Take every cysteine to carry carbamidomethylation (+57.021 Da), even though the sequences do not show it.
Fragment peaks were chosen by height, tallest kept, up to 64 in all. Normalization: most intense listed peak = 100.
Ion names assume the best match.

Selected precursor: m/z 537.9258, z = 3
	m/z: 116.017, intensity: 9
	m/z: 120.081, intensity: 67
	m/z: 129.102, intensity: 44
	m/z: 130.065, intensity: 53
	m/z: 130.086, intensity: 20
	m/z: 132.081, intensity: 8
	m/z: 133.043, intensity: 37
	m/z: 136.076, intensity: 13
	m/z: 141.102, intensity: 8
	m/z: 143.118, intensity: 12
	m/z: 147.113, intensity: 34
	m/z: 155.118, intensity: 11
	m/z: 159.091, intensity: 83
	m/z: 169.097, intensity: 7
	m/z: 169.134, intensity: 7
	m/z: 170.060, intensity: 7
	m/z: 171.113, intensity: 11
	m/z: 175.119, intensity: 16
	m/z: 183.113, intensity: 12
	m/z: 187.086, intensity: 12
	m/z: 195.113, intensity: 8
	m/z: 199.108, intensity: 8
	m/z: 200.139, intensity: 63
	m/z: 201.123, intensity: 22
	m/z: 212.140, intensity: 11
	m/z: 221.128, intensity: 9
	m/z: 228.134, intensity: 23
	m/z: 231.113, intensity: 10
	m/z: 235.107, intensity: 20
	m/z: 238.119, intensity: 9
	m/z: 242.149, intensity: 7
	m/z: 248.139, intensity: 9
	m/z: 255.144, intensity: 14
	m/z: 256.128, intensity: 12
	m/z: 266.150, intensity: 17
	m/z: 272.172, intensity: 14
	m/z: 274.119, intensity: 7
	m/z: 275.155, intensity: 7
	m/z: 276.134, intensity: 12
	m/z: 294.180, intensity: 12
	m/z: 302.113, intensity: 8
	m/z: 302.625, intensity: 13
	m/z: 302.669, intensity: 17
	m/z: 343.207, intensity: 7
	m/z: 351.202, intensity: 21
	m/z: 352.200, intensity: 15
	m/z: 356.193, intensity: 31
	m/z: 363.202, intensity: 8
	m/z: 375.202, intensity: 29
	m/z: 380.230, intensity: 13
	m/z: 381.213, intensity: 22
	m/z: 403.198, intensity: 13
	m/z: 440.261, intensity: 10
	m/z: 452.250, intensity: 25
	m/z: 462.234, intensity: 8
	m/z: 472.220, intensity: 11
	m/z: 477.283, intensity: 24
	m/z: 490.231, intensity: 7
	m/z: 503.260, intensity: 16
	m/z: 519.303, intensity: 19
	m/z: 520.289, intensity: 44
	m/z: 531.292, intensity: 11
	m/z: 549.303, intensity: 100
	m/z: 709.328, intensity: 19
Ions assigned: 147.113 y1; 294.180 y2; 351.202 y3; 452.250 y4; 549.303 y5; 275.155 y5²⁺; 709.328 y6; 228.134 b2; 356.193 b3; 503.260 b4; 129.102 y1-H2O; 130.086 y1-NH3; 531.292 y5-H2O; 266.150 y5-H2O²⁺; 200.139 a2; 171.113 int(PT-CO); 199.108 int(PT); 238.119 int(PTG-H2O); 242.149 int(IQ); 248.139 int(QF-CO); 256.128 int(PTG); 274.119 int(DW-CO); 276.134 int(QF); 302.113 int(DW); 375.202 int(QFV); 403.198 int(PTGF); 490.231 int(QFVD); 120.081 immonium F; 133.043 immonium C(cam); 159.091 immonium W
Call: NIQFVDWCPTGFK
Estimated probability: 0.99
Other possibilities: nothing close
Modifications: only the fixed ones | Elemental formula: C75H106N18O20S | Theoretical neutral mass: 1610.7551 Da | Explained intensity: 61% | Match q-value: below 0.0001 | Protein's organism: Echinococcus multilocularis | Observed mass: 1610.756 Da

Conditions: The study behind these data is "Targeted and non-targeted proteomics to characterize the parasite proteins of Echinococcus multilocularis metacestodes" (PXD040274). The sample is from Echinococcus multilocularis. The study characterises the proteome of in vitro grown Echinococcus multilocularis metacestodes, comparing vesicle tissue, vesicle fluid and conditioned culture medium, plus vesicle fluid from infected mice, and uses targeted proteomics to follow uptake of HA-tagged antigen B subunits. Sample details: material: metacestode vesicle tissue; method: nanoLC C18, Q Exactive, data-dependent label-free. Cleavage enzyme: trypsin. Dissociation method: HCD.